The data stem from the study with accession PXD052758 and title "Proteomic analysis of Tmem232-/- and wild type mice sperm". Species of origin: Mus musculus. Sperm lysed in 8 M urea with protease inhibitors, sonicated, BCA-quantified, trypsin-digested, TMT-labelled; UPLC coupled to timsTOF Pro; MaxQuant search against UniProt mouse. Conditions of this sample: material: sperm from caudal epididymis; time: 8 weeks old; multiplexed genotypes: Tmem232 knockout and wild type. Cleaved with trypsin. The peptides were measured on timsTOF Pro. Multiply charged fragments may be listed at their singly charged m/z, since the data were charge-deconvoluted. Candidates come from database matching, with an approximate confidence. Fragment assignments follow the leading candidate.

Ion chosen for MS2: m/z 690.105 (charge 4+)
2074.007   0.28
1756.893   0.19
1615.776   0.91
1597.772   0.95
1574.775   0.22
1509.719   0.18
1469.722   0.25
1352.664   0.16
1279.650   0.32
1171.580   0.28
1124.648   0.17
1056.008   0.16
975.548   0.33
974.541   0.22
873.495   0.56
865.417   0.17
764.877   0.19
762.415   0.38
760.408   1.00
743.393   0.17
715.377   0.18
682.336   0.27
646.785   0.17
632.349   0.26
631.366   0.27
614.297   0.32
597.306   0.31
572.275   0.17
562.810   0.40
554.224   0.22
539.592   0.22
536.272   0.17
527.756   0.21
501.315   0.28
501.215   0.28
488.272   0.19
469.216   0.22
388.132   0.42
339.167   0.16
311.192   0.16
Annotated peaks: {"int. EEE": 388.132, "b4": 554.224, "y10-H2O++": 562.810, "y5": 631.366, "b11-H2O++": 682.336, "y6": 760.408, "b12++": 764.877, "y7": 873.495, "y8": 974.541, "b13-H2O": 1597.772, "b13": 1615.776}
Sequence: FYQDLKDRDVTFSPATIEEELIK
ID confidence: 90%
Molecular formula: C125H193N29O41
Theoretical neutral mass: 2756.3909 Da
Backbone bonds with an ion: 7 of 22
Source protein: Mesencephalic astrocyte-derived neurotrophic factor (Manf, Q9CXI5)
Taxon: Mus musculus
Neutral mass: 2756.391 Da
Residues the ladder does not order: F1-D4, L5-F12, P14-A15, E19-K23